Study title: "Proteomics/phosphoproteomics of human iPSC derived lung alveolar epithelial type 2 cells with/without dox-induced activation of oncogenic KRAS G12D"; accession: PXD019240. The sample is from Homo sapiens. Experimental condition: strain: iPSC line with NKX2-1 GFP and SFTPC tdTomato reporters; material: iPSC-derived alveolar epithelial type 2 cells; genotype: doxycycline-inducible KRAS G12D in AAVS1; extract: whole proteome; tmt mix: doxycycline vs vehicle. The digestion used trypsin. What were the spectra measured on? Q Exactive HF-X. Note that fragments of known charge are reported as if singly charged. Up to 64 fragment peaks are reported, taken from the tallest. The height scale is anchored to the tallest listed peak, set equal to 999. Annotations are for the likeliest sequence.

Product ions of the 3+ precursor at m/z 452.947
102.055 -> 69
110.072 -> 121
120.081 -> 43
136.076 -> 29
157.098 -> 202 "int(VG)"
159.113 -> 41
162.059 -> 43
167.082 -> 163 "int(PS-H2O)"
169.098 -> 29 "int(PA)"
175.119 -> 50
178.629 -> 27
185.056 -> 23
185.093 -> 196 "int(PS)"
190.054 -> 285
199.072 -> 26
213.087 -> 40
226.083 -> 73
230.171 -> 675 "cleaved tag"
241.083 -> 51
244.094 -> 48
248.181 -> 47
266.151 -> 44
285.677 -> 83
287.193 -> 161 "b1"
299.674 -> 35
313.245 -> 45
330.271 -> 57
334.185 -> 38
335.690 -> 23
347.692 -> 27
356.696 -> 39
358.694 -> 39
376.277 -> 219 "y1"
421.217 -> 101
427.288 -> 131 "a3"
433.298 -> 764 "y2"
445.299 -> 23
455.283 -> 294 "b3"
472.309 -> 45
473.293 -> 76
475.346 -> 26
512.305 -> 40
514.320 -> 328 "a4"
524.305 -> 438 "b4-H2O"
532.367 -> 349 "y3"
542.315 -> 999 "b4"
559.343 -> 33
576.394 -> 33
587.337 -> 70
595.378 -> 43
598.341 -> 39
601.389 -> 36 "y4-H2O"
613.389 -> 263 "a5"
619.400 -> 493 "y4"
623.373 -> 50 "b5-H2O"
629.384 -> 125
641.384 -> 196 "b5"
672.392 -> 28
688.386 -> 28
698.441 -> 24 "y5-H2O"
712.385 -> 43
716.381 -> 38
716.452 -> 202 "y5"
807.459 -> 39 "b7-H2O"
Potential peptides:
#1 (+229.16)-GPASVPSVGK(+229.16) 0.99
Mods: a TMT 6/10/11-plex tag on the N-terminus and a TMT 6/10/11-plex tag on K10 | Chemical formula: C55[13C]8H107N13[15N]2O17 | Calculated mass: 1355.8178 Da | Share of listed intensity explained: 74% | Cleavages seen: 8 of 9 | Protein match: Treacle protein (TCOF1, Q13428) | Organism: Homo sapiens | Stretches of unproven order: P2-A3